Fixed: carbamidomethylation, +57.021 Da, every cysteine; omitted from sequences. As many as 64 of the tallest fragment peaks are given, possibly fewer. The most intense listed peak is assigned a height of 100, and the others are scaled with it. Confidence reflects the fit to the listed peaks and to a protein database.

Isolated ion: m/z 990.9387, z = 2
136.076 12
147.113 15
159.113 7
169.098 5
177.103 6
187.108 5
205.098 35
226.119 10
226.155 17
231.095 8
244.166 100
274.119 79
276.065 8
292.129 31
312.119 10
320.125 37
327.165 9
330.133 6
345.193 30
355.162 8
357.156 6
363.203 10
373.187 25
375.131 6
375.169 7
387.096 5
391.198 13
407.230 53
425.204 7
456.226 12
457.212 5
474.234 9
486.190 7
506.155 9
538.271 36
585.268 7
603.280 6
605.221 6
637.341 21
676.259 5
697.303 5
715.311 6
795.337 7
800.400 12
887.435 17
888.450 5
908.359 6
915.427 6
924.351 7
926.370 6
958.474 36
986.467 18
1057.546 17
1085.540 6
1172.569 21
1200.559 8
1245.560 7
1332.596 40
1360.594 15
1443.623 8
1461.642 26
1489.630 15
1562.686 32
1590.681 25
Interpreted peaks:
imm. Y	136.076
y1+	147.113
SV-CO internal	159.113
SV-H2O internal	169.098
a2+	177.103
SV internal	187.108
b2+	205.098
y2-H2O+	226.155
y2+	244.166
b3-H2O+	274.119
CD internal	276.065
b3+	292.129
a4+	363.203
b4-H2O+	373.187
b4+	391.198
y3+	407.230
y4+	538.271
y5+	637.341
y6+	800.400
y7+	887.435
y8+	958.474
y9+	1057.546
y10+	1172.569
y11+	1332.596
b13+	1443.623
y12+	1461.642
y13+	1590.681
Likeliest peptide: FGSVT(fo)ECDVASYVMYPK
Certainty: 0.40
Close rivals: FGSVTECDVAS(fo)YVMYPK - 0.25; anything else - 0.35
The site of the modification is ambiguous.

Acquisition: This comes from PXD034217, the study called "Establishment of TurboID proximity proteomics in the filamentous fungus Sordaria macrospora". Sample from Sordaria macrospora. Sample conditions: material: mycelium; medium: Sordaria Westergaard's medium with 50 nM biotin and 40 mg/L arginine; time: 4 days growth; treatment: biotin boost 10 µM, 30 min; extract: biotin affinity purification (Strep-Tactin). Digestion enzyme: trypsin. Instrument used: Q Exactive HF. The peak lists were processed by MaxQuant, which moves fragments of known charge to their 1+ m/z.